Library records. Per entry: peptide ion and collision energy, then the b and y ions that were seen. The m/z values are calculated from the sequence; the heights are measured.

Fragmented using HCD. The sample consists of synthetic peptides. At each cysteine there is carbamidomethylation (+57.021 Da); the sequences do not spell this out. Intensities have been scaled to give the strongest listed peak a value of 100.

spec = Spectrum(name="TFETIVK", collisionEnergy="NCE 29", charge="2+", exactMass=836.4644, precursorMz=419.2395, Mz=[147.113, 246.181, 249.123, 359.265, 368.716, 378.166, 460.313, 479.214, 589.356, 736.424], rel_int=[24, 40, 29, 10, 7, 11, 33, 3, 100, 40], ion=["y1", "y2", "b2", "y3", "y6++", "b3", "y4", "b4", "y5", "y6"])

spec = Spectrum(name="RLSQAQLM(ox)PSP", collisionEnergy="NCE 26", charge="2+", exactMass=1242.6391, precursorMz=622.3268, Mz=[116.071, 300.155, 399.235, 472.753, 564.795, 684.379, 797.463, 944.498, 1128.583], rel_int=[12, 35, 15, 15, 15, 12, 16, 100, 14], ion=["y1", "y3", "b7++", "b8++", "b10++", "b6", "b7", "b8", "b10"])

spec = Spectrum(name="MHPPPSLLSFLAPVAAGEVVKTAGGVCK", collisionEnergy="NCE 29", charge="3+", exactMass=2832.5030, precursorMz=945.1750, Mz=[147.113, 269.107, 307.143, 366.159, 463.233, 509.789, 520.255, 554.286, 591.292, 602.821, 610.828, 646.347, 673.858, 692.340, 723.393, 771.919, 807.438, 820.435, 873.465, 919.503, 981.030, 1107.566, 1186.146, 1186.156, 1204.635, 1234.683, 1275.673, 1283.209, 1291.687, 1346.710, 1542.831], rel_int=[10, 100, 16, 20, 8, 10, 10, 6, 4, 11, 7, 7, 11, 17, 6, 42, 11, 21, 6, 18, 8, 11, 12, 12, 25, 29, 16, 75, 23, 15, 23], ion=["y1", "b2", "y2", "b3", "y4", "y10++", "y5", "b10++", "y6", "y12++", "b11++", "b12++", "y14++", "y7", "y15++", "y16++", "y17++", "y8", "b8", "y9", "y20++", "b10", "b24++", "y24++", "y12", "y25++", "y13", "y26++", "b12", "y14", "y16"])

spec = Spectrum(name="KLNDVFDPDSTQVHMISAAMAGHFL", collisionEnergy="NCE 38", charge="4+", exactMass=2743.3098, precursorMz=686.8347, Mz=[132.102, 242.186, 279.170, 356.229, 416.229, 471.256, 473.251, 544.288, 570.325, 675.328, 717.393, 746.365, 798.886, 807.400, 832.420, 864.406, 904.435, 908.429, 964.465, 1017.519, 1285.618], rel_int=[31, 16, 17, 18, 53, 56, 41, 54, 90, 32, 35, 18, 30, 8, 100, 10, 29, 10, 9, 14, 13], ion=["y1", "b2", "y2", "b3", "y3", "b4", "y4", "y5", "b5", "y6", "b6", "y7", "b14++", "y15++", "b7", "b15++", "y9", "y17++", "b17++", "y10", "y12"])

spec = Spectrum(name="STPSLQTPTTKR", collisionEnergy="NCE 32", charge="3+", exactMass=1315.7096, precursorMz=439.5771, Mz=[175.119, 189.087, 301.685, 303.214, 352.208, 404.262, 416.238, 472.780, 505.309, 516.296, 564.822, 602.362, 703.410, 831.468, 944.552, 1031.584], rel_int=[22, 32, 20, 4, 5, 11, 7, 11, 19, 29, 48, 100, 50, 32, 15, 20], ion=["y1", "b2", "y5++", "y2", "y6++", "y3", "y7++", "y8++", "y4", "y9++", "y10++", "y5", "y6", "y7", "y8", "y9"])

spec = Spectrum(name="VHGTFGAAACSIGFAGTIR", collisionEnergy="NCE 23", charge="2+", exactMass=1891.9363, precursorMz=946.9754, Mz=[175.119, 237.135, 294.156, 395.204, 446.272, 517.309, 542.272, 599.294, 670.331, 721.399, 741.368, 812.405, 828.912, 897.441, 921.515, 972.436, 1081.546, 1152.583, 1172.552, 1223.620, 1351.679, 1498.747, 1599.795, 1656.816], rel_int=[24, 100, 10, 31, 11, 29, 44, 25, 47, 58, 70, 54, 47, 94, 30, 12, 49, 70, 32, 71, 68, 29, 11, 56], ion=["y1", "b2", "b3", "b4", "y4", "y5", "b5", "b6", "b7", "y7", "b8", "b9", "y17++", "y18++", "y9", "b10", "y10", "y11", "b12", "y12", "y14", "y15", "y16", "y17"])

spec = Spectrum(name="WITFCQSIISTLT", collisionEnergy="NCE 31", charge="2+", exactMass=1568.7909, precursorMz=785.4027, Mz=[233.150, 300.171, 401.218, 836.376, 923.408, 1036.492], rel_int=[10, 100, 35, 12, 22, 28], ion=["y2", "b2", "b3", "b6", "b7", "b8"])

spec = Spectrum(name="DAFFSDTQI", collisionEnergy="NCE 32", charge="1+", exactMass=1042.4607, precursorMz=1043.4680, Mz=[187.071, 260.160, 334.140, 361.208, 481.208, 568.240], rel_int=[28, 9, 100, 6, 16, 7], ion=["b2", "y2", "b3", "y3", "b4", "b5"])